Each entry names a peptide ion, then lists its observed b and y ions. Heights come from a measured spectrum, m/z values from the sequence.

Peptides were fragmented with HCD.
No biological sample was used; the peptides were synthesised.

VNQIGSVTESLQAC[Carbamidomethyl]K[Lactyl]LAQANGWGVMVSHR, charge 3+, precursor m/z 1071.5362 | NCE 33
(175.119 0.38)[y1] (214.119 0.43)[b2] (312.178 0.13)[y2] (342.177 1.00)[b3] (393.208 0.14)[y7++]
(399.210 0.42)[y3] (455.261 0.11)[b4] (498.278 0.17)[y4] (599.315 0.04)[b6] (629.319 0.31)[y5]
(728.387 0.07)[y6] (763.388 0.04)[y14++] (785.409 0.47)[y7] (971.488 0.13)[y8] (1028.509 0.30)[y9]
(1099.552 0.10)[y19++] (1142.552 0.43)[y10] (1213.589 0.48)[y11] (1243.111 0.24)[b23++] (1341.648 0.29)[y12]
(1379.674 0.04)[y25++] (1412.685 0.53)[y13] (1525.769 0.24)[y14] (1557.266 0.03)[y28++] (1725.885 0.11)[y15]

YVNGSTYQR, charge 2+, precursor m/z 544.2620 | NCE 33
(175.119 1.00)[y1] (263.139 0.20)[b2] (303.178 0.62)[y2] (466.241 0.10)[y3] (567.289 0.10)[y4]
(654.321 0.14)[y5] (711.342 0.69)[y6]

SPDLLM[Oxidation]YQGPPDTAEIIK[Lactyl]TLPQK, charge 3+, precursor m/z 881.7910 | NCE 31
(138.089 0.02)[y2++] (147.113 0.24)[y1] (300.119 0.03)[b3] (372.224 1.00)[y3] (413.203 0.06)[b4]
(485.308 0.44)[y4] (506.824 0.03)[y8++] (526.287 0.09)[b5] (586.356 0.30)[y5] (673.323 0.07)[b6]
(786.472 0.32)[y6] (811.954 0.04)[y14++] (836.386 0.03)[b7] (899.556 0.30)[y7] (904.494 0.06)[y16++]
(964.444 0.09)[b8] (1012.640 0.14)[y8] (1021.466 0.19)[b9] (1141.683 0.14)[y9] (1278.667 0.02)[y22++]
(1313.767 0.04)[y11] (1330.598 0.01)[b12] (1744.810 0.03)[b16]

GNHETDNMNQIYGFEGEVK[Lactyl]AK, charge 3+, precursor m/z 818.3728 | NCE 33
(147.113 0.30)[y1] (172.072 0.04)[b2] (218.150 0.11)[y2] (309.131 0.08)[b3] (418.266 0.54)[y3]
(438.173 0.11)[b4] (450.169 0.10)[b8++] (507.191 0.18)[b9++] (517.334 0.31)[y4] (539.221 0.10)[b5]
(571.220 0.38)[b10++] (646.377 0.08)[y5] (654.248 0.12)[b6] (703.398 0.49)[y6] (768.291 0.23)[b7]
(832.441 0.42)[y7] (899.331 0.35)[b8] (979.509 0.22)[y8] (1013.374 0.21)[b9] (1036.531 1.00)[y9]
(1141.433 0.42)[b10] (1199.594 1.00)[y10] (1254.517 0.14)[b11] (1312.678 0.18)[y11]

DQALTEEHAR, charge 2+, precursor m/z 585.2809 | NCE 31
(175.119 0.61)[y1] (244.093 1.00)[b2] (246.156 0.08)[y2] (315.130 0.61)[b3] (371.678 0.04)[y6++]
(383.215 0.20)[y3] (428.214 0.08)[b4] (428.220 0.08)[y7++] (463.738 0.14)[y8++] (512.258 0.34)[y4]
(742.348 0.82)[y6] (855.432 0.45)[y7] (924.406 0.01)[b8] (926.469 0.58)[y8]

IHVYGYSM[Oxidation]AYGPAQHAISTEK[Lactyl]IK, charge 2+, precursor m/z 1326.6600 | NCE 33
(251.150 1.00)[b2] (350.219 0.70)[b3] (733.367 0.17)[b6] (777.435 0.17)[y6]

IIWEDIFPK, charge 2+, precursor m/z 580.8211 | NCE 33
(147.113 0.18)[y1] (227.175 0.25)[b2] (244.166 0.84)[y2] (391.234 0.42)[y3] (413.255 0.03)[b3]
(467.737 0.02)[y7++] (504.318 0.14)[y4] (524.279 0.06)[y8++] (619.345 0.22)[y5] (657.324 0.03)[b5]
(748.388 0.30)[y6] (934.467 1.00)[y7] (1047.551 0.09)[y8]

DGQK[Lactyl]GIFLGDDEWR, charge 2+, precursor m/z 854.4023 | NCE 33
(173.056 1.00)[b2] (175.119 0.15)[y1] (301.114 0.09)[b3] (361.198 0.09)[y2] (490.241 0.07)[y3]
(501.230 0.12)[b4] (558.252 0.06)[b5] (605.268 0.11)[y4] (671.336 0.02)[b6] (777.316 0.19)[y6]
(890.400 0.10)[y7] (1037.469 0.18)[y8] (1150.553 0.03)[y9] (1207.574 0.15)[y10] (1407.690 0.02)[y11]

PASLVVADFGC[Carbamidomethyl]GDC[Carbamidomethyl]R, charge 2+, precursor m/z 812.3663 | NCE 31
(169.097 0.37)[b2] (175.119 0.39)[y1] (256.129 0.66)[b3] (335.150 0.50)[y2] (369.213 0.85)[b4]
(468.282 0.49)[b5] (493.676 0.02)[y8++] (507.198 0.18)[y4] (529.195 0.01)[y9++] (567.350 0.11)[b6]
(578.729 0.02)[y10++] (667.229 0.07)[y5] (724.250 0.17)[y6] (753.414 0.06)[b8] (871.319 0.45)[y7]
(986.345 0.33)[y8] (1057.383 0.75)[y9] (1156.451 1.00)[y10] (1255.519 0.28)[y11] (1368.604 0.06)[y12]
(1455.635 0.21)[y13]

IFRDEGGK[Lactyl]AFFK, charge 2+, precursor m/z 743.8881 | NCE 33
(147.113 0.54)[y1] (261.160 0.07)[b2] (294.181 0.68)[y2] (388.190 0.03)[b7++] (417.261 0.09)[b3]
(441.250 0.30)[y3] (488.248 0.21)[b8++] (512.287 0.13)[y4] (523.767 0.17)[b9++] (532.288 0.07)[b4]
(597.301 0.04)[b10++] (661.330 0.16)[b5] (687.346 0.07)[y11++] (712.403 0.03)[y5] (775.373 0.11)[b7]
(826.446 0.08)[y7] (955.488 0.06)[y8] (975.489 0.39)[b8] (1046.526 0.99)[b9] (1070.515 0.10)[y9]
(1193.595 1.00)[b10] (1226.616 0.04)[y10] (1340.663 0.29)[b11]

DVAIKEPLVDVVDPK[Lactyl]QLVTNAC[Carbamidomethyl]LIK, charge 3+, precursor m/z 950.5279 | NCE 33
(147.113 0.83)[y1] (187.144 0.38)[y3++] (215.103 0.80)[b2] (260.197 0.50)[y2] (286.140 0.99)[b3]
(656.361 0.63)[b6] (866.498 0.50)[b8] (965.567 0.24)[b9] (1080.594 1.00)[b10] (1393.757 0.75)[b13]

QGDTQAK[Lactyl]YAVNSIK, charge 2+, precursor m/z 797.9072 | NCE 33
(147.113 0.43)[y1] (186.087 0.14)[b2] (260.197 0.25)[y2] (301.114 0.22)[b3] (347.229 0.32)[y3]
(402.162 0.18)[b4] (461.272 0.61)[y4] (482.722 0.03)[b8++] (530.221 0.06)[b5] (560.340 0.37)[y5]
(601.258 0.10)[b6] (631.377 0.60)[y6] (705.367 0.03)[y12++] (794.441 1.00)[y7] (994.557 0.70)[y8]
(1065.594 0.91)[y9] (1193.652 0.21)[y10] (1248.585 0.06)[b11] (1294.700 0.14)[y11] (1409.727 0.04)[y12]
(1466.749 0.06)[y13]

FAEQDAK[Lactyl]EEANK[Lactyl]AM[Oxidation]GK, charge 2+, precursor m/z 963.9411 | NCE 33
(147.113 0.28)[y1] (204.134 0.53)[y2] (219.113 1.00)[b2] (348.155 0.41)[b3] (351.170 0.69)[y3]
(422.207 0.98)[y4] (476.214 0.22)[b4] (591.241 0.21)[b5] (622.323 0.35)[y5] (736.366 0.43)[y6]
(807.403 0.54)[y7] (936.445 0.38)[y8] (1065.488 0.89)[y9] (1265.604 0.68)[y10] (1336.641 0.27)[y11]
(1451.668 0.37)[y12]

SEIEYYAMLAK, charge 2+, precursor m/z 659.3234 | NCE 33
(147.113 0.17)[y1] (217.082 1.00)[b2] (218.150 0.13)[y2] (330.166 0.16)[b3] (331.234 0.23)[y3]
(459.209 0.06)[b4] (462.274 0.20)[y4] (533.312 0.22)[y5] (622.272 0.01)[b5] (696.375 0.28)[y6]
(859.438 0.53)[y7] (988.481 0.50)[y8] (1101.565 0.24)[y9]